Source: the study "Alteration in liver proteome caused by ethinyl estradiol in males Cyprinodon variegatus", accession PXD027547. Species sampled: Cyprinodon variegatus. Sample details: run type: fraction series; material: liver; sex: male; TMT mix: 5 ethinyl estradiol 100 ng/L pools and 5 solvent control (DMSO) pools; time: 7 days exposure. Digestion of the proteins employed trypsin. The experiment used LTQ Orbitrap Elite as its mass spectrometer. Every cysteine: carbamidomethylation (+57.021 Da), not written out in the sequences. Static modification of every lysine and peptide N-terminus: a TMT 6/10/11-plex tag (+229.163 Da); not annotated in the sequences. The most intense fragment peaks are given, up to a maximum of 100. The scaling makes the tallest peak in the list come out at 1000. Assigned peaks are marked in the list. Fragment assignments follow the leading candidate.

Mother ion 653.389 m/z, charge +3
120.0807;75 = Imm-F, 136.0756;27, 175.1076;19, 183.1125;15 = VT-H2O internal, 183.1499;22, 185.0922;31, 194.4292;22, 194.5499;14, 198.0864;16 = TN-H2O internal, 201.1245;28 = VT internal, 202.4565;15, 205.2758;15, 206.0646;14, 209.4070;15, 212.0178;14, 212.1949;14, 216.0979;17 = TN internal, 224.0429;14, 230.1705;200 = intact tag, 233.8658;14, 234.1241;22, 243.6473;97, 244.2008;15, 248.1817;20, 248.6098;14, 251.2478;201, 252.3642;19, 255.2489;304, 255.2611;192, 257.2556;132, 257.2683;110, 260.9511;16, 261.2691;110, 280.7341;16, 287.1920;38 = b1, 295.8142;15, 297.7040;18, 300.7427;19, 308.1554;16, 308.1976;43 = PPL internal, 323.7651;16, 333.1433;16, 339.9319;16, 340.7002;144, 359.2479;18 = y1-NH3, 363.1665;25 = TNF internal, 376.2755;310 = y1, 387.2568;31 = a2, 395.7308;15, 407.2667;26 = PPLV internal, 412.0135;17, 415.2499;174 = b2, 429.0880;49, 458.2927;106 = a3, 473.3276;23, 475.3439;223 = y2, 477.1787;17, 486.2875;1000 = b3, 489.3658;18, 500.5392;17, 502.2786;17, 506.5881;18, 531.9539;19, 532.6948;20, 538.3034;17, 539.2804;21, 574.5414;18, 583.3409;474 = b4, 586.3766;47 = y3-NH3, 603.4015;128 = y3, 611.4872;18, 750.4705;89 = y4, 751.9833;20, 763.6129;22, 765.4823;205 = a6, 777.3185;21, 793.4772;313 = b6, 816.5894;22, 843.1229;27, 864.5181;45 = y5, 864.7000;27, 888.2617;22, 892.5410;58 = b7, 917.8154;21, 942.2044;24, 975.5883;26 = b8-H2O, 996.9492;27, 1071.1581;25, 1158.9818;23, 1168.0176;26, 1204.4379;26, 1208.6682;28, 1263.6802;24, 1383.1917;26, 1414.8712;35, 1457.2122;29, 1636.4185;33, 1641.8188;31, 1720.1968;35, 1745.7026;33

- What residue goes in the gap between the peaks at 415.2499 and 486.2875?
  The two peaks differ by 71.0376; this matches alanine (A), residue mass 71.0371.

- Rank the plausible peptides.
  GQAPPLVTTNFQVK
Conf.: near certain, 99%

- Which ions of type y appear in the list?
  y1, y2, y3, y4 and y5.